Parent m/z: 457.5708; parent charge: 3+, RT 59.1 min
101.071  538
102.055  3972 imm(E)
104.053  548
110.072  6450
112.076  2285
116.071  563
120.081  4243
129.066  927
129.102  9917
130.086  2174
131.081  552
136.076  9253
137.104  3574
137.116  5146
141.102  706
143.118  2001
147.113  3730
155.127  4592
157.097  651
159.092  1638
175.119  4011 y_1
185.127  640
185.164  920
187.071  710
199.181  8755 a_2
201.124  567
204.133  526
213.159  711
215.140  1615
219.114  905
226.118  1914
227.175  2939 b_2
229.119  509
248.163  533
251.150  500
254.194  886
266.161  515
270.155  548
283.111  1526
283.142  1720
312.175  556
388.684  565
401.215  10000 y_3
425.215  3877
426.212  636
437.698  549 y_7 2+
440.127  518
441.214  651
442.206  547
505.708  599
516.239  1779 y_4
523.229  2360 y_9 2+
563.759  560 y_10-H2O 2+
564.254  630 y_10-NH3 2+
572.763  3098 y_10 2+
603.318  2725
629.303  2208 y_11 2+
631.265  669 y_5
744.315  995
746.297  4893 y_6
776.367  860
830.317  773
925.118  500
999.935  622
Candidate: ILVGNKN[+0.9840]DDPER
Conf.: 99%
Mods: deamidation on N7; Molecular formula: C57H95N17O22; Calculated mass: 1369.6838 Da; Precursor mass error: +5.0 ppm; Source protein: Ras-related protein Rab-35 (RAB35, Q15286); Order not fixed by the main ion series: G4-N5, P10-E11

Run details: The origin of the sample is Homo sapiens. Recorded for this sample: material: formalin-fixed paraffin-embedded tumor tissue; clinical group: diffuse large B-cell lymphoma; mixed: patient tumor and super-SILAC cell line standard; extract: tryptic peptides, strong anion exchange fractionation. The sample was digested using trypsin. The experiment used HCD for fragmentation.